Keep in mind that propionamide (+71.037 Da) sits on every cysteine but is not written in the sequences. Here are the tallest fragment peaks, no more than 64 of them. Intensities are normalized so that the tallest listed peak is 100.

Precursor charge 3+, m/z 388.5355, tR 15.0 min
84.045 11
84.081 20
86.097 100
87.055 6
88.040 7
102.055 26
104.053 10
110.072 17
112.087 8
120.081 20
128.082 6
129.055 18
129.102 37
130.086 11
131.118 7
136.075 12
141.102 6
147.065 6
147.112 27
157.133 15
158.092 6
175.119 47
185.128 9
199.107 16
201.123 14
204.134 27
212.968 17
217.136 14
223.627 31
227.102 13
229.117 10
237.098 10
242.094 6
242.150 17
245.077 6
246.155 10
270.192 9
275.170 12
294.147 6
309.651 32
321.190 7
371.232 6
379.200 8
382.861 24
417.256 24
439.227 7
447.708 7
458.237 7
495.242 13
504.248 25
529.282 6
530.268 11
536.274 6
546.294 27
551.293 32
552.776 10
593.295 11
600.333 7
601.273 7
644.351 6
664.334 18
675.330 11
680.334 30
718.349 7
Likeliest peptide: RLFEGDRDR (0.99)
Precursor error: +0.3 ppm
Matched intensity: 41%
Backbone bonds with an ion: 6 of 8
Taxon: Bos taurus
Observed mass: 1162.585 Da
Fragment assignments:
84.045 11 immonium E-18
84.081 20 ?
86.097 100 immonium L/I
87.055 6 ?
88.040 7 immonium D
102.055 26 immonium E
104.053 10 ?
110.072 17 ?
112.087 8 immonium R-17
120.081 20 immonium F
128.082 6 ?
129.055 18 ?
129.102 37 ?
130.086 11 ?
131.118 7 ?
136.075 12 ?
141.102 6 ?
147.065 6 ?
147.112 27 ?
157.133 15 ?
158.092 6 y1-17
175.119 47 y1
185.128 9 ?
199.107 16 ?
201.123 14 ?
204.134 27 ?
212.968 17 ?
217.136 14 ?
223.627 31 y3^2+
227.102 13 ?
229.117 10 ?
237.098 10 ?
242.094 6 ?
242.150 17 ?
245.077 6 ?
246.155 10 ?
270.192 9 b2
275.170 12 ?
294.147 6 ?
309.651 32 y5^2+
321.190 7 ?
371.232 6 ?
379.200 8 ?
382.861 24 p-17^3+
417.256 24 b3
439.227 7 ?
447.708 7 y7^2+
458.237 7 ?
495.242 13 b8^2+
504.248 25 y8^2+
529.282 6 b4-17
530.268 11 ?
536.274 6 ?
546.294 27 ?
551.293 32 ?
552.776 10 ?
593.295 11 ?
600.333 7 ?
601.273 7 y5-17
644.351 6 ?
664.334 18 ?
675.330 11 ?
680.334 30 ?
718.349 7 b6

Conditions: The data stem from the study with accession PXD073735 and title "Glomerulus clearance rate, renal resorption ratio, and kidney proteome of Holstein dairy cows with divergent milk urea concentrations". The sample was sourced from Bos taurus. Sample details: strain: German Holstein; material: kidney cortex and medulla; medium: total mixed ration, 15% crude protein. The proteins were cleaved with trypsin. MS used: Q Exactive HF.